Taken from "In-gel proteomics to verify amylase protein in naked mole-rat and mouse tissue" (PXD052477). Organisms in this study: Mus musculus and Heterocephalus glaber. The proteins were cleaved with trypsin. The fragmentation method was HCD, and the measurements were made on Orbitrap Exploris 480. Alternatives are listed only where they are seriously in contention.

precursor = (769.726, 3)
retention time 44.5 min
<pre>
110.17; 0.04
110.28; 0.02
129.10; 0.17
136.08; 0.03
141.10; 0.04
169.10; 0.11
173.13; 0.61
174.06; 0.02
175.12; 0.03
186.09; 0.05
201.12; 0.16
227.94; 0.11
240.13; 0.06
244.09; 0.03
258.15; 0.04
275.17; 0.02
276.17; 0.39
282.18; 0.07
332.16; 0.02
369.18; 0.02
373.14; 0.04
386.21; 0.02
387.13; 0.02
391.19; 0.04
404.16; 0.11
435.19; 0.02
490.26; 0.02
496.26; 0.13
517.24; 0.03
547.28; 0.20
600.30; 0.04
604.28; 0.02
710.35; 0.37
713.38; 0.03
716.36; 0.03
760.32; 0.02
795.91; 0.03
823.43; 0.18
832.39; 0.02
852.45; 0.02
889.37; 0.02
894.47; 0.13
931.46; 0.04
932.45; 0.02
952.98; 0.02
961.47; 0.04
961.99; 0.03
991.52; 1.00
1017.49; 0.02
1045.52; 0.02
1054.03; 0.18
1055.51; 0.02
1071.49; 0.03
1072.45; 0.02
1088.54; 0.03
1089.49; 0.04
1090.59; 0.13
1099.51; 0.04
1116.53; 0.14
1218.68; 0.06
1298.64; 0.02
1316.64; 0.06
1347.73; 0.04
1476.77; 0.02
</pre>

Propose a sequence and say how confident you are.
SLGQW(diox)LNEEKVPAIYGVDTR, fairly high, 90%

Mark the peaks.
mz,ion
991.52,y9
173.13,a2
276.17,y2
710.35,y6
547.28,y5
1054.03,y18(2+)
823.43,y7
201.12,b2
894.47,y8
496.26,y9(2+)
1090.59,y10
169.10,int PA
404.16,int GQW(diox)
282.18,int PAI
1316.64,b11
240.13,b3-18
1218.68,y11
186.09,int GQ
258.15,b3
1089.49,b9
1347.73,y12
141.10,int PA-28
391.19,y3
373.14,int NEE
136.08,immonium Y
517.24,int LGQW(diox)
795.91,y14(2+)
244.09,int NE
175.12,y1
852.45,y15(2+)
952.98,y16-17(2+)
1298.64,b11-18
490.26,y4
1476.77,y13
604.28,b5
1045.52,y18-17(2+)
1072.45,b9-17
386.21,b4
369.18,b4-17
332.16,int W(diox)L

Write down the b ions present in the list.
b2, b3, b4, b5, b9 and b11.